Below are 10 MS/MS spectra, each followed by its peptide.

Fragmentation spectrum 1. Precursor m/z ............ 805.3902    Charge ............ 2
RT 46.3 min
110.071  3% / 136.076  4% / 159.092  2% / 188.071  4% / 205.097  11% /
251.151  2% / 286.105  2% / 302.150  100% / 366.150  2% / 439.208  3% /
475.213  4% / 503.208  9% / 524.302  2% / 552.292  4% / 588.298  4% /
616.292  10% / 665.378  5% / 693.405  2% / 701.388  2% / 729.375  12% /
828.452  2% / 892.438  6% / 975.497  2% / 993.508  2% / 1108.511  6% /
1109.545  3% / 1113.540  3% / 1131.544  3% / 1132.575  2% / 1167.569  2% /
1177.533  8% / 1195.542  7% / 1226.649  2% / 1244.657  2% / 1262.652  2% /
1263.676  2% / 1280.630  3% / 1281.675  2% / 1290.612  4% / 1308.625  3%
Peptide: M(ox)FAHLLYTDSLPW
P(correct): 0.99
Molecular formula: C77H108N16O20S; Calculated mass: 1608.7647 Da; Error: +0.7 ppm; Explained intensity: 85%; Protein's organism: Homo sapiens; Cleavage: one end was not made by the enzyme
Peaks accounted for: {"110.07": "imm(H)", "136.08": "imm(Y)", "159.09": "imm(W)", "205.10": "y1", "251.15": "int(HL)", "302.15": "y2", "366.15": "b3", "439.21": "b4-CH4SO", "475.21": "a4", "503.21": "b4", "552.29": "b5-CH4SO", "588.30": "a5", "616.29": "b5", "665.38": "b6-CH4SO", "729.38": "b6", "892.44": "b7", "1108.51": "b9", "1131.54": "b10-CH4SO", "1177.53": "b10-H2O", "1195.54": "b10", "1280.63": "a11", "1290.61": "b11-H2O", "1308.63": "b11"}

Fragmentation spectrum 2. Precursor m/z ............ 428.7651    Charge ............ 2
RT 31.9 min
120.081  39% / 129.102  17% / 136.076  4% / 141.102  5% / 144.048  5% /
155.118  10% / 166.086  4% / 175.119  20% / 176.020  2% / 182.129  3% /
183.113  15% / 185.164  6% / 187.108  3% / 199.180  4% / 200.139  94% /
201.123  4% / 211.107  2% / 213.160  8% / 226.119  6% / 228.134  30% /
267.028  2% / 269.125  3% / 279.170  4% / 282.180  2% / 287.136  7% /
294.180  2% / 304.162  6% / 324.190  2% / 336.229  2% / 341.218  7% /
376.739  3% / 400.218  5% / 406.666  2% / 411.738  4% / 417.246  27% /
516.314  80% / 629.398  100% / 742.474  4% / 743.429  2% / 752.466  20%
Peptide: NLIVIER
P(correct): 0.99
Molecular formula: C38H69N11O11; Calculated mass: 855.5178 Da; Error: -2.5 ppm; Explained intensity: 70%; Protein's organism: Homo sapiens; Cleavage: one end was not made by the enzyme
Peaks accounted for: {"175.12": "y1", "185.16": "int(IV-CO)", "200.14": "a2", "211.11": "b2-NH3", "213.16": "int(IV)", "228.13": "b2", "287.14": "y2-NH3", "304.16": "y2", "324.19": "b3-NH3", "341.22": "b3", "400.22": "y3-NH3", "417.25": "y3", "516.31": "y4", "629.40": "y5"}

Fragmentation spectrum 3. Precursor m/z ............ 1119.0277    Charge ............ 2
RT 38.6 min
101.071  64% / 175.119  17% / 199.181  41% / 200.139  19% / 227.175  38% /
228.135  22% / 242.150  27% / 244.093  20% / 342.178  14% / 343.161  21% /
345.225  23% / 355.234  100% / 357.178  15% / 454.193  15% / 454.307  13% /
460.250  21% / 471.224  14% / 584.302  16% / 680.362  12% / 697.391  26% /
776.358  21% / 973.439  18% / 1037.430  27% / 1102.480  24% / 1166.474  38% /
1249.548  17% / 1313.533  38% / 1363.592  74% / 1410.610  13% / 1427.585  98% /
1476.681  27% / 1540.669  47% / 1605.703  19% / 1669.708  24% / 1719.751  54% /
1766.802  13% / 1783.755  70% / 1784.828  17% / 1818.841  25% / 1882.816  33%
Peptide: LLQVNEINFENM(ox)SNDDAVR
P(correct): 0.99
Molecular formula: C93H149N27O35S; Calculated mass: 2236.0430 Da; Error: -1.0 ppm; Explained intensity: 89%; Protein's organism: Homo sapiens; Cleavage: one end was not made by the enzyme
Peaks accounted for: {"101.07": "imm(Q)", "175.12": "y1", "199.18": "a2", "200.14": "int(QV-CO)", "227.18": "b2", "228.14": "int(QV)", "242.15": "int(LQ)", "244.09": "int(NE)", "342.18": "int(QVN)", "343.16": "int(VNE)", "345.23": "y3", "355.23": "b3", "357.18": "int(NEI)", "454.31": "b4", "460.25": "y4", "680.36": "b6-NH3", "697.39": "b6", "776.36": "y7", "973.44": "y9-CH4SO", "1037.43": "y9", "1102.48": "y10-CH4SO", "1166.47": "y10", "1249.55": "y11-CH4SO", "1313.53": "y11", "1363.59": "y12-CH4SO", "1427.59": "y12", "1540.67": "y13", "1605.70": "y14-CH4SO", "1669.71": "y14", "1719.75": "y15-CH4SO", "1783.76": "y15", "1882.82": "y16"}

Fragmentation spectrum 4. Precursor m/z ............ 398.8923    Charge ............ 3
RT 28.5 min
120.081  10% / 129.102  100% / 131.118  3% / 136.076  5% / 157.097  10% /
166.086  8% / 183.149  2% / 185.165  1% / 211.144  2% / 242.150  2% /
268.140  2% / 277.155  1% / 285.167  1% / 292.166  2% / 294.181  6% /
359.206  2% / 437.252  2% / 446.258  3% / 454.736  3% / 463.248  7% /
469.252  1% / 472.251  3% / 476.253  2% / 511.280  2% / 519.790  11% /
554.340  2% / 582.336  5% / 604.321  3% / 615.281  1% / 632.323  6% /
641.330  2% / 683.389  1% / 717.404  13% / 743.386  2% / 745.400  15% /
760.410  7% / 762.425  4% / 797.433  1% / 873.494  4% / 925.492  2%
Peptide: GVLQRPSYKF
P(correct): 0.99
Molecular formula: C56H87N15O14; Calculated mass: 1193.6557 Da; Error: -0.5 ppm; Explained intensity: 69%; Protein's organism: Homo sapiens; Cleavage: one end was not made by the enzyme
Peaks accounted for: {"120.08": "imm(F)", "129.10": "a2", "136.08": "imm(Y)", "157.10": "b2", "166.09": "y1", "242.15": "int(LQ)", "277.16": "y2-NH3", "285.17": "int(QR)", "292.17": "int(YK)", "294.18": "y2", "454.74": "y7-NH3²⁺", "463.25": "y7²⁺", "469.25": "int(QRPS)", "476.25": "int(PSYK)", "511.28": "y8-NH3²⁺", "519.79": "y8²⁺", "554.34": "b5", "641.33": "y5", "797.43": "y6", "925.49": "y7"}

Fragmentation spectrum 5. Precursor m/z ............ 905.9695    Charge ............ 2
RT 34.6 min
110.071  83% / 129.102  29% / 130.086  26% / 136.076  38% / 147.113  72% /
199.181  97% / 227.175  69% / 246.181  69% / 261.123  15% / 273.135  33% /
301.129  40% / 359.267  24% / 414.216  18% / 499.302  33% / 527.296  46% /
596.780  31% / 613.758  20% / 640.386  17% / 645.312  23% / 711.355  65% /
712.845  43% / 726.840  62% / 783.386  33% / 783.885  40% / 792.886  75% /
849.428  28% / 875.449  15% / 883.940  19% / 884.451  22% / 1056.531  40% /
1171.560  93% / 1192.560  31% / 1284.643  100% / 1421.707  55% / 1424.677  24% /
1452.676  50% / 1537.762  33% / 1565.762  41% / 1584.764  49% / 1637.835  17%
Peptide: IIYHLDGQETPYLVK, carrying a sodium ion in place of a proton (+21.982 Da) at an undetermined site
P(correct): 0.90
Protein's organism: Homo sapiens
Peaks accounted for: {"110.07": "imm(H)", "129.10": "y1-H2O", "130.09": "y1-NH3", "136.08": "imm(Y)", "147.11": "y1", "199.18": "a2", "227.18": "b2", "246.18": "y2", "261.12": "int(PY)", "273.14": "int(YH-CO)", "301.13": "int(YH)", "359.27": "y3", "414.22": "int(IYH)", "499.30": "a4", "527.30": "b4", "596.78": "b10²⁺", "640.39": "b5", "645.31": "b11²⁺", "711.36": "y12²⁺", "726.84": "b12²⁺", "783.39": "b13²⁺", "783.89": "y13-H2O²⁺", "792.89": "y13²⁺", "849.43": "y14²⁺", "1056.53": "y9", "1171.56": "y10", "1192.56": "b10", "1284.64": "y11", "1421.71": "y12", "1424.68": "a12", "1452.68": "b12", "1537.76": "a13", "1565.76": "b13", "1584.76": "y13"}

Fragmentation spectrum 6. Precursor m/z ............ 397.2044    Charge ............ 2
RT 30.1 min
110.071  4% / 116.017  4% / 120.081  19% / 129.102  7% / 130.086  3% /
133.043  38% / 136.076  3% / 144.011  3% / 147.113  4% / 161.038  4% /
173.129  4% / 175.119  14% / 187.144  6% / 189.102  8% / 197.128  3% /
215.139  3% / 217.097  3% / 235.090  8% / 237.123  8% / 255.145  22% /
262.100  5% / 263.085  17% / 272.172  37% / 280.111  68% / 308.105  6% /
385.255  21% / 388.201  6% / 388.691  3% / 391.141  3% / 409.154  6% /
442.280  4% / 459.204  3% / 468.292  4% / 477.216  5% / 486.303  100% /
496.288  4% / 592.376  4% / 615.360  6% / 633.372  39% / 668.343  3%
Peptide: GCFTLPR
P(correct): 0.99
Molecular formula: C35H56N10O9S; Calculated mass: 792.3952 Da; Error: -1.3 ppm; Explained intensity: 80%; Protein's organism: Homo sapiens
Peaks accounted for: {"120.08": "imm(F)", "133.04": "a2", "161.04": "b2", "175.12": "y1", "187.14": "int(TL-CO)", "197.13": "int(TL-H2O)", "215.14": "int(TL)", "255.15": "y2-NH3", "272.17": "y2", "280.11": "a3", "308.11": "b3", "385.26": "y3", "388.20": "prec-H2O²⁺", "388.69": "prec-NH3²⁺", "391.14": "b4-H2O", "409.15": "b4", "468.29": "y4-H2O", "486.30": "y4", "615.36": "y5-H2O", "633.37": "y5"}

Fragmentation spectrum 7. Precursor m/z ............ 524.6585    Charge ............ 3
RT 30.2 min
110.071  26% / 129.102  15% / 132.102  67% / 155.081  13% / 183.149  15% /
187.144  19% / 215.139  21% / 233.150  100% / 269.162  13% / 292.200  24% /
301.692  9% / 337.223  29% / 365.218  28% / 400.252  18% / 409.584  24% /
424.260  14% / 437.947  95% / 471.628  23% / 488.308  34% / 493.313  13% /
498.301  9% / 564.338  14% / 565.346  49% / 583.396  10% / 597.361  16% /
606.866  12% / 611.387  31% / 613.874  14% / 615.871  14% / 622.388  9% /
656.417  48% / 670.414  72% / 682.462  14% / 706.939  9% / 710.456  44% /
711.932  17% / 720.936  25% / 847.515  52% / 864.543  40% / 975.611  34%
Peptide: VLREIVHKPGPITL
P(correct): 0.99
Molecular formula: C73H126N20O18; Calculated mass: 1570.9559 Da; Error: -1.4 ppm; Explained intensity: 61%; Protein's organism: Homo sapiens; Cleavage: one end was not made by the enzyme
Peaks accounted for: {"110.07": "imm(H)", "132.10": "y1", "155.08": "int(PG)", "215.14": "y2-H2O", "233.15": "y2", "365.22": "int(PGPI)", "424.26": "b7²⁺", "488.31": "b8²⁺", "498.30": "b4", "565.35": "b10²⁺", "583.40": "a5", "597.36": "y6", "611.39": "b5", "613.87": "b11²⁺", "670.41": "b12²⁺", "682.46": "a6", "710.46": "b6", "711.93": "b13-H2O²⁺", "720.94": "b13²⁺", "847.52": "b7", "975.61": "b8"}

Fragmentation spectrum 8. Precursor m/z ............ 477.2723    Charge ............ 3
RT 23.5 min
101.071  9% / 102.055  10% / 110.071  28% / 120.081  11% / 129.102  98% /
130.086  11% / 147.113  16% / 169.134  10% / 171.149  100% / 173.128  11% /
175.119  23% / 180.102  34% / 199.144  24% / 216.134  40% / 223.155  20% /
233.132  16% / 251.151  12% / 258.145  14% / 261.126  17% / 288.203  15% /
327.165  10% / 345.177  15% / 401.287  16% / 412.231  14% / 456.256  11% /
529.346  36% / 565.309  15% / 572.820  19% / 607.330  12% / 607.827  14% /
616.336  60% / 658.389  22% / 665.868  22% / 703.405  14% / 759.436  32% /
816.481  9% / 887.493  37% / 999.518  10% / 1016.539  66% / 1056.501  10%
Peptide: VVSKEQTEQILR
P(correct): 0.99
Molecular formula: C61H108N18O21; Calculated mass: 1428.7936 Da; Error: +1.0 ppm; Explained intensity: 63%; Protein's organism: Homo sapiens; Cleavage: one end was not made by the enzyme
Peaks accounted for: {"101.07": "imm(Q)", "102.06": "imm(E)", "171.15": "a2", "175.12": "y1", "199.14": "b2", "216.13": "int(SK)", "258.15": "int(KE)", "288.20": "y2", "327.17": "int(SKE-H2O)", "345.18": "int(SKE)", "401.29": "y3", "529.35": "y4", "572.82": "y9²⁺", "607.33": "y10-H2O²⁺", "607.83": "y10-NH3²⁺", "616.34": "y10²⁺", "658.39": "y5", "665.87": "y11²⁺", "759.44": "y6", "887.49": "y7", "999.52": "y8-NH3", "1016.54": "y8"}

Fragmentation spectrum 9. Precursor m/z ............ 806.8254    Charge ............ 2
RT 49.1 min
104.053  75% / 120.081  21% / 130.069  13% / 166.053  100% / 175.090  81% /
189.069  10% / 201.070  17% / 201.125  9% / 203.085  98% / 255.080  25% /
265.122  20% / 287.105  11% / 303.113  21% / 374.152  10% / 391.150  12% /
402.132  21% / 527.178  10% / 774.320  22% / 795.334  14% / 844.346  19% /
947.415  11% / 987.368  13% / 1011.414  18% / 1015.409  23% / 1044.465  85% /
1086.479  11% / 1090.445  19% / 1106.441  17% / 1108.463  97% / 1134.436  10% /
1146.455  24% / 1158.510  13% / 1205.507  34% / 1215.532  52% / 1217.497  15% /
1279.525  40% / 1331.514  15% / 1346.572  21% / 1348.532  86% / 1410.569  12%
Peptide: MAMGNPSEFFVDVM(ox) + a sodium ion in place of a proton (+21.982 Da) (site open)
P(correct): 0.90
Peaks accounted for: {"104.05": "imm(M)", "120.08": "imm(F)", "166.05": "y1", "175.09": "a2", "189.07": "int(MG)", "201.13": "y2-CH4SO", "203.09": "b2", "265.12": "y2", "303.11": "int(MGN)", "374.15": "int(AMGN)", "391.15": "b4", "947.42": "y8-CH4SO", "987.37": "b9", "1011.41": "y8", "1044.47": "y9-CH4SO", "1090.45": "y9-H2O", "1106.44": "a10", "1108.46": "y9", "1134.44": "b10", "1158.51": "y10-CH4SO", "1215.53": "y11-CH4SO", "1279.53": "y11", "1331.51": "b12-NH3", "1346.57": "y12-CH4SO", "1348.53": "b12", "1410.57": "y12"}

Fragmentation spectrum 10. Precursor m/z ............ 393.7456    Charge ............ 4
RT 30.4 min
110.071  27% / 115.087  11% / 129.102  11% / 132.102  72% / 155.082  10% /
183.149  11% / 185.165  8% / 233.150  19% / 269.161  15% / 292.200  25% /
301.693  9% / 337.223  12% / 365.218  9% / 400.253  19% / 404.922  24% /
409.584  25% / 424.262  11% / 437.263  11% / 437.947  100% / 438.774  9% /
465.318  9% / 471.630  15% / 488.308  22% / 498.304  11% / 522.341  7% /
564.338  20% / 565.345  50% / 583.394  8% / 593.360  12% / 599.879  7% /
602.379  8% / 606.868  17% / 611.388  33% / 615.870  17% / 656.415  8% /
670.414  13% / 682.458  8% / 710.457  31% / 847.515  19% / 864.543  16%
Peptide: VLREIVHKPGPITL
P(correct): 0.99
Molecular formula: C73H126N20O18; Calculated mass: 1570.9559 Da; Error: -1.7 ppm; Explained intensity: 51%; Protein's organism: Homo sapiens; Cleavage: one end was not made by the enzyme
Peaks accounted for: {"110.07": "imm(H)", "132.10": "y1", "155.08": "int(PG)", "185.17": "a2", "233.15": "y2", "365.22": "int(PGPI)", "409.58": "b11³⁺", "424.26": "b7²⁺", "488.31": "b8²⁺", "498.30": "b4", "565.35": "b10²⁺", "583.39": "a5", "593.36": "y11-H2O²⁺", "611.39": "b5", "670.41": "b12²⁺", "682.46": "a6", "710.46": "b6", "847.52": "b7"}

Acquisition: Source organism: Homo sapiens. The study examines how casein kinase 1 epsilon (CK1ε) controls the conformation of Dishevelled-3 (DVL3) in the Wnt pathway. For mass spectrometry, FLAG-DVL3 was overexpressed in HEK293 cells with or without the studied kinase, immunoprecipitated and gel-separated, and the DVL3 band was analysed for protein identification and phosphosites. Digestion enzyme: trypsin. The spectra were recorded with HCD fragmentation.